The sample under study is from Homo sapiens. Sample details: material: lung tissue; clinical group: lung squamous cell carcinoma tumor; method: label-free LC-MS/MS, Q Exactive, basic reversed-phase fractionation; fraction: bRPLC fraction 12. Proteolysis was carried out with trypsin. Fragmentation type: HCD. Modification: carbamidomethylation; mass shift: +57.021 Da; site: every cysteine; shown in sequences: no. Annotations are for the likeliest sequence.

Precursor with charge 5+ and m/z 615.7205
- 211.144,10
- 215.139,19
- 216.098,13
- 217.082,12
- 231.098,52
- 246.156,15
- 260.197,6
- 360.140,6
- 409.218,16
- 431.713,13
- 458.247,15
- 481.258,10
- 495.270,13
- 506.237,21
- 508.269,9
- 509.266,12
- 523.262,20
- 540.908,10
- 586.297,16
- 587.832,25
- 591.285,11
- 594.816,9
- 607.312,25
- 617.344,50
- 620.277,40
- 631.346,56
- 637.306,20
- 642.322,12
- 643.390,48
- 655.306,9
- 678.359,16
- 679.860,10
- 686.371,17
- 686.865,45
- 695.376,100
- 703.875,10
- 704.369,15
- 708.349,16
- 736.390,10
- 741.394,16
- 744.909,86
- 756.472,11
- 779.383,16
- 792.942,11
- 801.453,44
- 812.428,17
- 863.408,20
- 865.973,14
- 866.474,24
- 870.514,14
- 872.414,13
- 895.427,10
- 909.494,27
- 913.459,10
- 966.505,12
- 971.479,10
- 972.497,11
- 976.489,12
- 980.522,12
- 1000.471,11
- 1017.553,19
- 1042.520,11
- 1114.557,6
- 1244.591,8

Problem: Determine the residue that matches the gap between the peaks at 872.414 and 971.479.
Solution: The difference is 99.065, which corresponds to valine (V), residue mass 99.068.

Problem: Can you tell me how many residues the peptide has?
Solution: Length: 27 residues.

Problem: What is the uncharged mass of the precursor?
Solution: A neutral mass of 3073.566 Da follows from (m/z − 1.00728) × 5.

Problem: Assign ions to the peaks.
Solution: y8^2+ = 495.270, y10^2+ +GK = 587.832, y11^2+ +S = 631.346, y12^2+ +Q = 695.376, y13^2+ +V = 744.909, y14^2+ +L = 801.453, y15^2+ +E = 865.973, y16^2+ +S = 909.494, y17^2+ +N = 966.505, y18^3+ +T = 678.359, b2 +TE = 231.098, b3 +E = 360.140, b7 = 872.414, b8 +V = 971.479, b9 +A = 1042.520, y12-H2O^2+ = 686.371, y12-NH3^2+ = 686.865, y13-NH3^2+ = 736.390, y14-NH3^2+ = 792.942, int(TN) = 216.098, int(SE) = 217.082, y15^2+ isotope = 866.474

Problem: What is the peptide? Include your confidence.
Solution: TEELNREVATNSELVQSGKSEISELRR (0.99)

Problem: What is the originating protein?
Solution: Keratin, type I cytoskeletal 14 (KRT14, P02533), residues 310 to 336; the same sequence is also encoded elsewhere (other genes: 1).

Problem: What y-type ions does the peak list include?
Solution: y8, y10, y11, y12, y13, y14, y15, y16, y17 and y18.